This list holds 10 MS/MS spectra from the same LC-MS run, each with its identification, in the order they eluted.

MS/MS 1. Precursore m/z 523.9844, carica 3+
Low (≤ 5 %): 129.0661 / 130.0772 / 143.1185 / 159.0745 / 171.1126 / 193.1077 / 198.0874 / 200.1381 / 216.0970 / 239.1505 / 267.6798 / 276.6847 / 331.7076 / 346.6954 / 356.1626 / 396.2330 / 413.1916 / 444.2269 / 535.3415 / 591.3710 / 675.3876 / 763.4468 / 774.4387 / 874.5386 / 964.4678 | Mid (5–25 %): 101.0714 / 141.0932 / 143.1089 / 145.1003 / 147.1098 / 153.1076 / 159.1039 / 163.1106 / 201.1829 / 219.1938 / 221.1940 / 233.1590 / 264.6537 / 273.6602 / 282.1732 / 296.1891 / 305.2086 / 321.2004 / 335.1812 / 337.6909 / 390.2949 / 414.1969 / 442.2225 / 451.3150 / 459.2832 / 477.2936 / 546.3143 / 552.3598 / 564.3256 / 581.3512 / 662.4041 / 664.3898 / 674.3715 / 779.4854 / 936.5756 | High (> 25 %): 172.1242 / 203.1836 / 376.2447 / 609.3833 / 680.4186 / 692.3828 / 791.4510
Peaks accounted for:
451.3150  y1
552.3598  y2
276.6847  y2++
609.3833  y3
680.4186  y4
779.4854  y5
376.2447  b1
477.2936  b2
564.3256  b3
692.3828  b4
791.4510  b5
267.6798  y2-H2O++
591.3710  y3-H2O
296.1891  y3-H2O++
662.4041  y4-H2O
331.7076  y4-H2O++
459.2832  b2-H2O
546.3143  b3-H2O
674.3715  b4-H2O
664.3898  a4
129.0661  int(AG)
143.1185  int(VA-CO)
159.0745  int(GT)
171.1126  int(VA)
198.0874  int(SQ-H2O)
216.0970  int(SQ)
101.0714  Imm-Q
305.2086  tag ion
Match: [iTRAQ8plex]-ATSQVVAGTK[iTRAQ8plex]
Match probability: 99%
Lower-ranked matches: n/a
Share of listed intensity explained: 54%; Precursor neutral mass: 1568.931 Da

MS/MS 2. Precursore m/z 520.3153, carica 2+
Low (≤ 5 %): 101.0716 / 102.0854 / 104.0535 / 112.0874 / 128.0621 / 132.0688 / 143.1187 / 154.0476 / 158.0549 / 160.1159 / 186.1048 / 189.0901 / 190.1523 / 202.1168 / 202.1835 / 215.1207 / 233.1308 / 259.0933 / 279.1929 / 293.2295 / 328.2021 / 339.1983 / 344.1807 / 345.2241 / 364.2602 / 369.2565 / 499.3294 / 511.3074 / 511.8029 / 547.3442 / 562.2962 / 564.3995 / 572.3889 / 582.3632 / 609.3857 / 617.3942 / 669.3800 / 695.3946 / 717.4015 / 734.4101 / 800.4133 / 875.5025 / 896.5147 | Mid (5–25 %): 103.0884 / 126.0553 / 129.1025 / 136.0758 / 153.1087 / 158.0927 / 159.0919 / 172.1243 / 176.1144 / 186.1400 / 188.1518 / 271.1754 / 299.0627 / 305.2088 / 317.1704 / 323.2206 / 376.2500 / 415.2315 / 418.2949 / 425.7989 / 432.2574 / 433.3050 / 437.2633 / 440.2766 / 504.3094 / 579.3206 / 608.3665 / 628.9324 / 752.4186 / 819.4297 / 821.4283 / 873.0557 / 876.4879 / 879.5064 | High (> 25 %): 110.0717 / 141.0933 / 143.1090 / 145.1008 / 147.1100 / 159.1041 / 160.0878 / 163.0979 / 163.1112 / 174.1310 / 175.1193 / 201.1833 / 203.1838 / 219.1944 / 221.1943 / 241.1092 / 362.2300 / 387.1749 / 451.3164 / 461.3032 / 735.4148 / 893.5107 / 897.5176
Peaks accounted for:
175.1193  y1
345.2241  y3
432.2574  y4
579.3206  y5
362.2300  b1
461.3032  b2
608.3665  b3
695.3946  b4
752.4186  b5
158.0927  y1-NH3
271.1754  y2-NH3
328.2021  y3-NH3
415.2315  y4-NH3
562.2962  y5-NH3
734.4101  b5-H2O
433.3050  a2
511.3074  p-H2O++
511.8029  p-NH3++
112.0874  Imm-R-NH3
305.2088  tag ion
Match: [iTRAQ8plex]-GVFSGLR
Match probability: 90%
Lower-ranked matches: n/a
Share of listed intensity explained: 14%; Precursor neutral mass: 1038.616 Da

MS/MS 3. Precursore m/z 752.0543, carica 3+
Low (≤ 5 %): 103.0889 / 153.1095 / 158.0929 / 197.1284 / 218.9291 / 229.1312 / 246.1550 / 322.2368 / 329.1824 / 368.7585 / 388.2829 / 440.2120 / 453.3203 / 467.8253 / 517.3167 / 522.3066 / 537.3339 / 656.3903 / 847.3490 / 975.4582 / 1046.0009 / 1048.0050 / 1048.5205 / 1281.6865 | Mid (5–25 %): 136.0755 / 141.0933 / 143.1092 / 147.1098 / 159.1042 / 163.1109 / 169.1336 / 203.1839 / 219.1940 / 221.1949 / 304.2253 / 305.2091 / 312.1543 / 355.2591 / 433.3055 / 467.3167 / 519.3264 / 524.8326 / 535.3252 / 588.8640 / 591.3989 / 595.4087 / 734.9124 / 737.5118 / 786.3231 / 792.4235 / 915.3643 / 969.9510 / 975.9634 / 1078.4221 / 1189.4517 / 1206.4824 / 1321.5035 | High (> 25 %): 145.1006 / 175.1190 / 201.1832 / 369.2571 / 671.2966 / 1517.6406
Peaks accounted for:
175.1190  y1
246.1550  y2
522.3066  y4
671.2966  y5
786.3231  y6
915.3643  y7
1078.4221  y8
1206.4824  y9
1321.5035  y10
1517.6406  y12
737.5118  b1
369.2571  b1++
467.3167  b3++
524.8326  b4++
588.8640  b5++
734.9124  b7++
792.4235  b8++
158.0929  y1-NH3
229.1312  y2-NH3
1189.4517  y9-NH3
169.1336  int(PV-CO)
197.1284  int(PV)
312.1543  int(PVD)
440.2120  int(PVDQ)
136.0755  Imm-Y
305.2091  tag ion
Match: [+304.2054]-K[+304.2054]PVDQYEDC[+45.9877]YLAR
Match probability: 90%
Lower-ranked matches: n/a
Precursor neutral mass: 2253.141 Da

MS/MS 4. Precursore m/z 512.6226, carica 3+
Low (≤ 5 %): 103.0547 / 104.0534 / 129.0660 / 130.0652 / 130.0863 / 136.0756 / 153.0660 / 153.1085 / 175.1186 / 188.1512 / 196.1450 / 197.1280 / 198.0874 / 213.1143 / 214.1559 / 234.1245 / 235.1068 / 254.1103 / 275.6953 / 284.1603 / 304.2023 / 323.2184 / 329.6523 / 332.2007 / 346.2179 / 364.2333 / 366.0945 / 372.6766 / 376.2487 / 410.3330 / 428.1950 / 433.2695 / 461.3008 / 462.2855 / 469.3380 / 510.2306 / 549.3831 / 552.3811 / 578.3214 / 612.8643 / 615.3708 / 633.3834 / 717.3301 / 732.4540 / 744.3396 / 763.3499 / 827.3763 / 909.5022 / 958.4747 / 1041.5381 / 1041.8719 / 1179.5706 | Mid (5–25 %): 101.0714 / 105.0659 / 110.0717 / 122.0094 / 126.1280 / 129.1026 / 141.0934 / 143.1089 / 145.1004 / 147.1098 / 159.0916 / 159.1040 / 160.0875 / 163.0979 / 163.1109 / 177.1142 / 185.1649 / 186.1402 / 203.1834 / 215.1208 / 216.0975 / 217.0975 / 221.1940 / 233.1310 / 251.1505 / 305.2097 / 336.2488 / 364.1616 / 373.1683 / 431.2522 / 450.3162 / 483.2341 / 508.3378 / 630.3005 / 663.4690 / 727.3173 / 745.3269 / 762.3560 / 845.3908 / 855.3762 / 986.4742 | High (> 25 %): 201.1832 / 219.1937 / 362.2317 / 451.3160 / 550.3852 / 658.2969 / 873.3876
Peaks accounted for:
451.3160  y1
550.3852  y2
275.6953  y2++
663.4690  y3
362.2317  b1
658.2969  b3
745.3269  b4
873.3876  b5
986.4742  b6
727.3173  b4-H2O
855.3762  b5-H2O
483.2341  a2
630.3005  a3
717.3301  a4
845.3908  a5
958.4747  a6
101.0714  Imm-Q
305.2097  tag ion
Match: [+304.2054]-GC[+45.9877]FSQLVK[+304.2054]
Match probability: 90%
Lower-ranked matches: n/a
Precursor neutral mass: 1534.846 Da

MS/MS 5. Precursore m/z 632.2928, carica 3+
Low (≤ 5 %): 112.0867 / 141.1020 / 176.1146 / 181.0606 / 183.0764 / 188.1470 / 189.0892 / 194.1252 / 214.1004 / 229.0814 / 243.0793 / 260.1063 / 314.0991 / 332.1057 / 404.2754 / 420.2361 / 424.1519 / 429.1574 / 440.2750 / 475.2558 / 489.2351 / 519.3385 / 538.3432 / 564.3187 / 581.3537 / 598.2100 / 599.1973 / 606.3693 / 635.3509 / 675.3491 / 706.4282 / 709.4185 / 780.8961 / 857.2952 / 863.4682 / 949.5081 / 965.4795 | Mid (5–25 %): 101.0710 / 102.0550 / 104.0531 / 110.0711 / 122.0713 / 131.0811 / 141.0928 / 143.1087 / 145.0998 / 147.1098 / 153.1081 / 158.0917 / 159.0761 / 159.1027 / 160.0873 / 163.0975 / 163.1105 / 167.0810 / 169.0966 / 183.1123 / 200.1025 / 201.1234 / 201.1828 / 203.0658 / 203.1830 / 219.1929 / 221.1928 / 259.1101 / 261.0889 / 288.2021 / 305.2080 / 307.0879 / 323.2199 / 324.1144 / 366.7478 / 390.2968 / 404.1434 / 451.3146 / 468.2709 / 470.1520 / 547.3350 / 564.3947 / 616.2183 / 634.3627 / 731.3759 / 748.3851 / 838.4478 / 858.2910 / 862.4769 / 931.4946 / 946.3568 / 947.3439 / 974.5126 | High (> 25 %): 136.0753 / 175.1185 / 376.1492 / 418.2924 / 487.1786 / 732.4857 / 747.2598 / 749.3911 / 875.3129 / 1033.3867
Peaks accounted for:
175.1185  y1
324.1144  y2
487.1786  y3
616.2183  y4
747.2598  y5
875.3129  y6
946.3568  y7
1033.3867  y8
418.2924  b1
547.3350  b2
634.3627  b3
749.3911  b4
862.4769  b5
949.5081  b6
158.0917  y1-NH3
307.0879  y2-NH3
470.1520  y3-NH3
598.2100  y4-H2O
599.1973  y4-NH3
857.2952  y6-H2O
858.2910  y6-NH3
429.1574  y6-H2O++
731.3759  b4-H2O
931.4946  b6-H2O
390.2968  a1
519.3385  a2
606.3693  a3
131.0811  int(SA-CO)
159.0761  int(SA)
183.1123  int(IS-H2O)
200.1025  int(AQ)
201.1234  int(IS)
203.0658  int(SD)
243.0793  int(ME-H2O)
260.1063  int(QM)
261.0889  int(ME)
314.0991  int(ESD-H2O)
332.1057  int(ESD)
424.1519  int(MEY)
101.0710  Imm-Q
102.0550  Imm-E
104.0531  Imm-M
112.0867  Imm-R-NH3
136.0753  Imm-Y
305.2080  tag ion
Match: [+304.2054]-LESDISAQMEYC[+45.9877]R
Match probability: 90%
Lower-ranked matches: n/a
Precursor neutral mass: 1893.857 Da

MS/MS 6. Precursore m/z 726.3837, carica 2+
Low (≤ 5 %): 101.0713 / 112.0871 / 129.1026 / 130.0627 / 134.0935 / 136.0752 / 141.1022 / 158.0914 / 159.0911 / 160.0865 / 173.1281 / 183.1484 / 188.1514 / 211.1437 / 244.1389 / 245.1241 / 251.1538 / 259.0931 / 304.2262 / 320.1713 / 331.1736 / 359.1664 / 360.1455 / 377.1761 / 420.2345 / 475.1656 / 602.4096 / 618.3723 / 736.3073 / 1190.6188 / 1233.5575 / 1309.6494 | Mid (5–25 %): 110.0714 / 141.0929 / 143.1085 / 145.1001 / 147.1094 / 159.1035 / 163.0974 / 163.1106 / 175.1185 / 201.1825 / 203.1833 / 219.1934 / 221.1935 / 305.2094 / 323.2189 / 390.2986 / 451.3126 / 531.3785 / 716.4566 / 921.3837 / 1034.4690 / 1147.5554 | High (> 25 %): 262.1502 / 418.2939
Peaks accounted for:
175.1185  y1
262.1502  y2
377.1761  y3
921.3837  y8
1034.4690  y9
418.2939  b1
531.3785  b2
602.4096  b3
1190.6188  b8
158.0914  y1-NH3
244.1389  y2-H2O
245.1241  y2-NH3
359.1664  y3-H2O
360.1455  y3-NH3
390.2986  a1
112.0871  Imm-R-NH3
305.2094  tag ion
Match: [+304.2054]-LLALC[+45.9877]PNDSR
Match probability: 90%
Lower-ranked matches: n/a
Precursor neutral mass: 1450.753 Da

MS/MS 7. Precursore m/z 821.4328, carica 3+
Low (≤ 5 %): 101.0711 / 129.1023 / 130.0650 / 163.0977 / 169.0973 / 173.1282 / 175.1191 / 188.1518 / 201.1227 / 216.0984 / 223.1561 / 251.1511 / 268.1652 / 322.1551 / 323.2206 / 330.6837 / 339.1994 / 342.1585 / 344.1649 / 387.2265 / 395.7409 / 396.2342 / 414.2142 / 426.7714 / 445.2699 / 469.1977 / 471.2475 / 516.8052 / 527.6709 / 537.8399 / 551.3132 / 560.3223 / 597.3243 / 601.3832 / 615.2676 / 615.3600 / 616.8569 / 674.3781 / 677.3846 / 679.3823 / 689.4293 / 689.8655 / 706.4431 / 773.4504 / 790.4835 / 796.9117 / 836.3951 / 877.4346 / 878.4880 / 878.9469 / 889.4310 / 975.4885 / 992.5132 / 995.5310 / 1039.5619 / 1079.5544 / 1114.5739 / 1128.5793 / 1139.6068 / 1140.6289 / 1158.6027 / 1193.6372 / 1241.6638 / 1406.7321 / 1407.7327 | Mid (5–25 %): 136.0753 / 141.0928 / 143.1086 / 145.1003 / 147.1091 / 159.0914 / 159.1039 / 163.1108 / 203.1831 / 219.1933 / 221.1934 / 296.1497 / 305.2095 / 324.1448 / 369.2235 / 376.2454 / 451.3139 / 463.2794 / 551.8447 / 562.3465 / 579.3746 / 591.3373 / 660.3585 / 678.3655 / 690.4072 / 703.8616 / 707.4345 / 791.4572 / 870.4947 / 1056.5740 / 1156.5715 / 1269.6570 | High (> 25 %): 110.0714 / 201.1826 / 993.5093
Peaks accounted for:
451.3139  y1
579.3746  y2
707.4345  y3
870.4947  y4
1056.5740  y5
1193.6372  y6
597.3243  y6++
376.2454  b1
463.2794  b2
591.3373  b3
678.3655  b4
791.4572  b5
878.4880  b6
993.5093  b7
1156.5715  b8
1269.6570  b9
1406.7321  b10
703.8616  b10++
796.9117  b11++
562.3465  y2-NH3
690.4072  y3-NH3
1039.5619  y5-NH3
445.2699  b2-H2O
660.3585  b4-H2O
773.4504  b5-H2O
975.4885  b7-H2O
1128.5793  a8
1241.6638  a9
173.1282  int(SI-CO)
201.1227  int(SI)
216.0984  int(SQ)
223.1561  int(LH-CO)
251.1511  int(LH)
296.1497  int(HW-CO)
324.1448  int(HW)
414.2142  int(YLH)
615.2676  int(HWYQ)
101.0711  Imm-Q
110.0714  Imm-H
136.0753  Imm-Y
159.0914  Imm-W
305.2095  tag ion
1407.7327  b10 13C
Match: [iTRAQ8plex]-ASQSISDYLHWYQQK[iTRAQ8plex]
Match probability: 99%
Lower-ranked matches: n/a
Share of listed intensity explained: 62%; Precursor neutral mass: 2461.277 Da

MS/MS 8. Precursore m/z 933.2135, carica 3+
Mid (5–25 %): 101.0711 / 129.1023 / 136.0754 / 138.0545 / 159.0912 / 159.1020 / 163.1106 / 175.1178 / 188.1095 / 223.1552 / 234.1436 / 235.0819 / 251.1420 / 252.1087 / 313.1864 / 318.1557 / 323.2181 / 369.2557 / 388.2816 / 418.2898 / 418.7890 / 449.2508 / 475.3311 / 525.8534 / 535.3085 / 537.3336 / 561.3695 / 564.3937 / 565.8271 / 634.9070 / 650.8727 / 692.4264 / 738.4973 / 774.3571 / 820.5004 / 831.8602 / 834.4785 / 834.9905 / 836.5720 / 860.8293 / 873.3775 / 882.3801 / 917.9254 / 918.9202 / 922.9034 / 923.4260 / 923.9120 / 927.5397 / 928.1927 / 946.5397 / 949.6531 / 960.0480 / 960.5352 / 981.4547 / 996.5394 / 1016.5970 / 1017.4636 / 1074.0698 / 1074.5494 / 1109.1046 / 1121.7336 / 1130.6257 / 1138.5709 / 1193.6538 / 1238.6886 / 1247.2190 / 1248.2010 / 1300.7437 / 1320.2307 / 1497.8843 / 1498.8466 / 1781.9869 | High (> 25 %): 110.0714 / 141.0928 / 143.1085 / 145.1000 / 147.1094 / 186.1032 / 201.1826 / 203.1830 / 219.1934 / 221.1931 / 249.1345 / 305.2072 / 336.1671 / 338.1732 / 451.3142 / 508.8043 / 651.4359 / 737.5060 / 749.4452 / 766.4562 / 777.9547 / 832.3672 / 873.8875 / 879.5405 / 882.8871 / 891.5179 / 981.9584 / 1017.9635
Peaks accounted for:
451.3142  y1
564.3937  y2
651.4359  y3
766.4562  y4
879.5405  y5
1016.5970  y6
508.8043  y6++
1130.6257  y7
565.8271  y7++
1300.7437  y9
650.8727  y9++
737.5060  b1
369.2557  b1++
836.5720  b2
418.7890  b2++
949.6531  b3
475.3311  b3++
525.8534  b4++
1121.7336  b5
561.3695  b5++
634.9070  b6++
1497.8843  b8
749.4452  b8++
777.9547  b9++
834.4785  b10++
1781.9869  b11
891.5179  b11++
960.0480  b12++
1109.1046  b15-NH3++
927.5397  p-NH3+++
110.0714  Imm-H
305.2072  tag ion
Match: [iTRAQ8plex]-K[iTRAQ8plex]VITAFNDGLNHLDSLK[iTRAQ8plex]
Match probability: 99%
Lower-ranked matches: n/a
Share of listed intensity explained: 36%; Precursor neutral mass: 2796.619 Da

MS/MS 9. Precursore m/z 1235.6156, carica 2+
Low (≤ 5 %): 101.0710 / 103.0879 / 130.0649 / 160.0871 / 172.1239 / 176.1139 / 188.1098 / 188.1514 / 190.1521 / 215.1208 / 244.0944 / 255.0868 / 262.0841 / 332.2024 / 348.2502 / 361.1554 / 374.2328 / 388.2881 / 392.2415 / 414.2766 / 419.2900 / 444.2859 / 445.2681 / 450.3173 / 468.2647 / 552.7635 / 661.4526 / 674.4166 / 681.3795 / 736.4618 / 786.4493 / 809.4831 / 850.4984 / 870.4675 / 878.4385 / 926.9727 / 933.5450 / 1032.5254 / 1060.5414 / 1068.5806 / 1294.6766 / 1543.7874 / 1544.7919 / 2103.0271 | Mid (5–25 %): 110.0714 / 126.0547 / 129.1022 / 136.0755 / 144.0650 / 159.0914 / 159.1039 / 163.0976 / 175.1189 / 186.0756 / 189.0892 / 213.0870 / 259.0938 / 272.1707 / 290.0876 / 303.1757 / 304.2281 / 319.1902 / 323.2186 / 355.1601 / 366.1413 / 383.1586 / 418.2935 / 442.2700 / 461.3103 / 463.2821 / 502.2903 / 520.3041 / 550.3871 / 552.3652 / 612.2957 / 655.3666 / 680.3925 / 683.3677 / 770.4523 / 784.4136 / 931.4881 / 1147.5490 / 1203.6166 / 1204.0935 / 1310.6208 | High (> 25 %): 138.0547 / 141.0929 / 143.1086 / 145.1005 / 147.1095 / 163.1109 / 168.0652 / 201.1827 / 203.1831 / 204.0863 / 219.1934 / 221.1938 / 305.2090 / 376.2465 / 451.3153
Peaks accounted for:
451.3153  y1
550.3871  y2
736.4618  y3
850.4984  y4
376.2465  b1
463.2821  b2
520.3041  b3
683.3677  b4
784.4136  b5
931.4881  b6
1032.5254  b7
1147.5490  b8
1310.6208  b9
933.5450  y5-CH4SO
445.2681  b2-H2O
502.2903  b3-H2O
348.2502  a1
655.3666  a4
1203.6166  p-CH4SO++
136.0755  Imm-Y
159.0914  Imm-W
Match: [iTRAQ8plex]-ASGYTFTDYYM[Oxidation]NWVK[iTRAQ8plex]
Match probability: 99%
Lower-ranked matches: n/a
Share of listed intensity explained: 19%; Precursor neutral mass: 2469.217 Da

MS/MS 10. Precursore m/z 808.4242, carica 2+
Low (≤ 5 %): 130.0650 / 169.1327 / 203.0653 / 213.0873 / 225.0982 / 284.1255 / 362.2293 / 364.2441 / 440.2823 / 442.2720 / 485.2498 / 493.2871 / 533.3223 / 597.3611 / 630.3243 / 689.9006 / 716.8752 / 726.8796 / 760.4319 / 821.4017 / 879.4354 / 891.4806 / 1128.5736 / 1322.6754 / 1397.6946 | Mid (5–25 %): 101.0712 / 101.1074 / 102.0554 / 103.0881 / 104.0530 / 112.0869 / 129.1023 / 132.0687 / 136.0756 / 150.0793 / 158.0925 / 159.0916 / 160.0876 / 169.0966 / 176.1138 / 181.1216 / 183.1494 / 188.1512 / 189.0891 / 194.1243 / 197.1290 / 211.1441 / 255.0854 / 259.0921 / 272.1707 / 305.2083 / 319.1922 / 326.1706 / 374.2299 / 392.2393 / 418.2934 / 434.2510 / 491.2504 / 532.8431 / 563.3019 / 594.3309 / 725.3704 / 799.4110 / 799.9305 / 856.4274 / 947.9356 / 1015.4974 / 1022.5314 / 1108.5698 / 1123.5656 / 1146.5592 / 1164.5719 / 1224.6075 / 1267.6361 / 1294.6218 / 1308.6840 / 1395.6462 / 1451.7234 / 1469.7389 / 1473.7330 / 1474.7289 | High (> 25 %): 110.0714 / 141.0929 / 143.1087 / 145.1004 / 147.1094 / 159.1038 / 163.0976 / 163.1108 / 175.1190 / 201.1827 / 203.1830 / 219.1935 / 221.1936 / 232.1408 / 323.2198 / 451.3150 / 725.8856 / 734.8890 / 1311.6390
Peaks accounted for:
491.2504  y4
760.4319  y6
891.4806  y7
1022.5314  y8
1123.5656  y9
1224.6075  y10
392.2393  b1
493.2871  b2
594.3309  b3
725.3704  b4
856.4274  b5
563.3019  b7++
725.8856  b10++
630.3243  y5-NH3
1108.5698  b7-NH3
716.8752  b10-H2O++
364.2441  a1
799.4110  p-H2O++
799.9305  p-NH3++
104.0530  Imm-M
112.0869  Imm-R-NH3
Match: [iTRAQ8plex]-STTMMIRPLDF
Match probability: 90%
Lower-ranked matches: n/a
Share of listed intensity explained: 14%; Precursor neutral mass: 1614.834 Da

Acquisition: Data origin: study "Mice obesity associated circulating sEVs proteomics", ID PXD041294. Protease for the digest: trypsin. Acquisition instrument: Q Exactive.